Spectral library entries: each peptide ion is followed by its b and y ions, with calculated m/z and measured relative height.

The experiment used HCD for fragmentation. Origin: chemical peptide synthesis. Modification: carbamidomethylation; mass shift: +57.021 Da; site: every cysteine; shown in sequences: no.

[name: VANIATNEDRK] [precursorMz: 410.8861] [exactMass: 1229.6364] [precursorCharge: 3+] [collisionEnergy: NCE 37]
# 质荷比	相对强度	归属
147.113	5	y1
152.111	3	y2++
171.113	34	b2
209.624	1	y3++
285.156	16	b3
303.214	52	y2
331.167	5	y5++
381.691	12	y6++
398.240	2	b4
417.209	10	y7++
418.241	30	y3
473.751	1	y8++
547.283	22	y4
661.326	40	y5
762.374	68	y6
833.411	100	y7
946.495	11	y8

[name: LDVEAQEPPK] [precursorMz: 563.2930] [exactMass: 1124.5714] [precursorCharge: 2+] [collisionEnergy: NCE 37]
# 质荷比	相对强度	归属
147.113	3	y1
229.118	30	b2
244.166	21	y2
328.187	3	b3
341.218	100	y3
457.229	1	b4
470.261	5	y4
598.320	3	y5
669.357	19	y6
785.368	1	b7
798.399	18	y7
897.468	10	y8
1012.495	10	y9

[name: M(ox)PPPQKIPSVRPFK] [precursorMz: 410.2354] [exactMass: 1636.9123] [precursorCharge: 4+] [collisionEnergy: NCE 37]
# 质荷比	相对强度	归属
147.113	30	y1
216.139	2	y5+++
245.095	5	b2
277.501	6	y7+++
294.181	14	y2
342.148	12	b3
367.221	8	y6++
391.234	17	y3
415.748	83	y7++
432.931	6	y11+++
439.201	3	b4
465.282	4	y12+++
472.290	5	y8++
547.335	15	y4
567.260	3	b5
600.367	3	y10++
646.404	28	y5
648.893	3	y11++
695.354	1	b6
697.419	2	y12++
733.436	100	y6
830.488	73	y7
943.572	8	y8
1071.667	3	y9

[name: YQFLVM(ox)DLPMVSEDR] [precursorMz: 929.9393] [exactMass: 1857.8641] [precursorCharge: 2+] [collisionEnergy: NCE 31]
# 质荷比	相对强度	归属
175.119	19	y1
290.146	11	y2
292.129	100	b2
419.188	4	y3
439.198	52	b3
506.221	24	y4
552.282	13	b4
605.289	9	y5
651.350	2	b5
736.329	6	y6
833.382	93	y7
913.412	2	b7
946.466	41	y8
1026.496	1	b8
1061.493	31	y9
1208.529	28	y10
1307.597	20	y11
1420.681	9	y12
1567.750	6	y13

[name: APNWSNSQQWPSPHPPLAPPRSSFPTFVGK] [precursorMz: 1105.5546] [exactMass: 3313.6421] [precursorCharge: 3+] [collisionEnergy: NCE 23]
# 质荷比	相对强度	归属
147.113	16	y1
204.134	20	y2
303.203	10	y3
469.219	9	b4
660.359	31	y12++
809.363	14	b14++
849.472	100	y16++
966.528	11	y18++
1058.571	90	y20++
1151.610	35	y21++
1199.523	21	b10
1215.640	18	y22++
1319.711	16	y12
1323.185	14	y24++
1334.146	9	b24++
1380.206	16	y25++
1423.722	36	y26++
1506.731	9	b27++
1556.265	14	b28++
1573.783	9	y28++
1617.719	20	b14

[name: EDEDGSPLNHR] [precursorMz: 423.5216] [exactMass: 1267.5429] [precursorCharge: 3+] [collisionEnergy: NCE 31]
# 质荷比	相对强度	归属
175.119	18	y1
245.077	14	b2
270.156	2	y4++
312.178	13	y2
318.682	100	y5++
362.198	13	y6++
390.709	11	y7++
426.221	48	y3
448.223	9	y8++
512.744	2	y9++
539.305	28	y4
636.358	68	y5
723.390	4	y6
780.411	7	y7
895.438	3	y8

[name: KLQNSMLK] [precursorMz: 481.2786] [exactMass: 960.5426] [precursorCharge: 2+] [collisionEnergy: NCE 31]
# 质荷比	相对强度	归属
147.113	93	y1
242.186	19	b2
260.197	34	y2
391.237	7	y3
478.269	13	y4
571.320	19	b5
592.312	33	y5
702.360	43	b6
720.371	66	y6
815.444	31	b7
833.455	100	y7

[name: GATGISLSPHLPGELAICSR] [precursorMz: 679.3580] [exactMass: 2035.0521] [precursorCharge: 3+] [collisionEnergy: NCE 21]
# 质荷比	相对强度	归属
129.066	2	b2
230.114	7	b3
262.151	1	y2
268.136	1	y4++
287.135	8	b4
303.655	1	y5++
360.197	1	y6++
400.219	18	b5
422.182	2	y3
461.243	1	b10++
487.251	5	b6
501.755	7	y9++
517.785	1	b11++
535.266	4	y4
558.298	1	y10++
600.335	5	b7
606.303	5	y5
626.827	5	y11++
659.344	3	b14++
675.353	16	y12++
687.367	3	b8
715.886	2	b15++
718.869	26	y13++
751.404	3	b16++
775.411	21	y14++
807.946	1	b17++
818.927	100	y15++
848.429	1	y7
875.469	14	y16++
903.980	23	y17++
921.479	1	b10
954.504	7	y18++
1002.504	11	y9
1034.563	1	b11
1115.588	1	y10
1317.680	1	b14

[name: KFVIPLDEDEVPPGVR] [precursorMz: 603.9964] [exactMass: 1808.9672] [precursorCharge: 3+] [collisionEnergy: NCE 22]
# 质荷比	相对强度	归属
175.119	1	y1
263.161	44	y5++
276.171	1	b2
312.695	4	y6++
331.209	1	y3
375.239	2	b3
428.262	6	y4
434.730	1	y8++
471.768	1	b8++
488.323	24	b4
499.251	1	y9++
525.314	100	y5
529.282	1	b9++
585.376	1	b5
593.803	13	b10++
624.383	9	y6
643.337	9	b11++
661.833	7	y12++
691.864	1	b12++
698.460	2	b6
718.375	1	y13++
753.425	3	y7
813.487	3	b7
868.452	2	y8
942.529	2	b8
1057.556	3	b9
1186.599	24	b10
1285.667	10	b11

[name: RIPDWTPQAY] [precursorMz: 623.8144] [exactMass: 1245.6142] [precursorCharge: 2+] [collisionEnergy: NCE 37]
# 质荷比	相对强度	归属
182.081	57	y1
253.118	21	y2
270.192	18	b2
381.177	3	y3
385.203	3	b6++
478.230	18	y4
482.272	87	b4
533.277	2	b9++
579.277	1	y5
668.352	35	b5
769.399	100	b6
866.452	3	b7
994.510	29	b8
1065.548	5	b9